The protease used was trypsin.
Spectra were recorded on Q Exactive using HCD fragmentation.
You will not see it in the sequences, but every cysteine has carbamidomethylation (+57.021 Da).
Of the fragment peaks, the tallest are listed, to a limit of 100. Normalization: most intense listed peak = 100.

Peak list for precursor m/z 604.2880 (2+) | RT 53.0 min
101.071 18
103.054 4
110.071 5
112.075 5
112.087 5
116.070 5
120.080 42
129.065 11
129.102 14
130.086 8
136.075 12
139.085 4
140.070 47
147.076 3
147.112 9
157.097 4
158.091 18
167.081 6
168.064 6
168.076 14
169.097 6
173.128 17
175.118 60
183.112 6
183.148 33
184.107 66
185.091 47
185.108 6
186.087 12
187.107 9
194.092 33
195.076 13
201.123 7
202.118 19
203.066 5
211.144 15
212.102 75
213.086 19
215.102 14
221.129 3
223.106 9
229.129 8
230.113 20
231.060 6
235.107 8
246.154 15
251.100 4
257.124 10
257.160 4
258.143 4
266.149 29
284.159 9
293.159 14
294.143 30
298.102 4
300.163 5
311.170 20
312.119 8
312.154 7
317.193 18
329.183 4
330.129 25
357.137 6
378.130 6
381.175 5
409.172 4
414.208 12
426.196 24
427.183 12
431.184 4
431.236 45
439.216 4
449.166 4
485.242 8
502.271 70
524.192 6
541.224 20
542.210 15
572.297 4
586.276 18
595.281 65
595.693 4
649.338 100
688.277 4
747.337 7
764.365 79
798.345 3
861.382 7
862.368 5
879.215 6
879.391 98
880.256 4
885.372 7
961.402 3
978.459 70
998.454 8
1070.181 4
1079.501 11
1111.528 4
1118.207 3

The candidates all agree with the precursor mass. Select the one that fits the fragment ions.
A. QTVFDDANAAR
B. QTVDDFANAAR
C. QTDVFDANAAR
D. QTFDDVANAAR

QTVDDFANAAR, labeled B. Matched ions (b and y): 10 for A, 12 for B, 9 for C and 8 for D.

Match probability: 99%
Assigned peaks:
175.118,y1
246.154,y2
317.193,y3
431.236,y4
502.271,y5
649.338,y6
764.365,y7
879.391,y8
978.459,y9
1079.501,y10
230.113,b2
329.183,b3
158.091,y1-NH3
229.129,y2-NH3
300.163,y3-NH3
414.208,y4-NH3
485.242,y5-NH3
747.337,y7-NH3
861.382,y8-H2O
862.368,y8-NH3
212.102,b2-H2O
213.086,b2-NH3
311.170,b3-H2O
312.154,b3-NH3
426.196,b4-H2O
427.183,b4-NH3
541.224,b5-H2O
542.210,b5-NH3
101.071,a1
202.118,a2
595.281,precursor-H2O++
173.128,internal TV-CO
183.112,internal TV-H2O
186.087,internal AN
187.107,internal VD-CO
201.123,internal TV
203.066,internal DD-CO
215.102,internal VD
231.060,internal DD
257.124,internal ANA
330.129,internal VDD
378.130,internal DDF
449.166,internal DDFA
112.087,imm R-NH3
120.080,imm F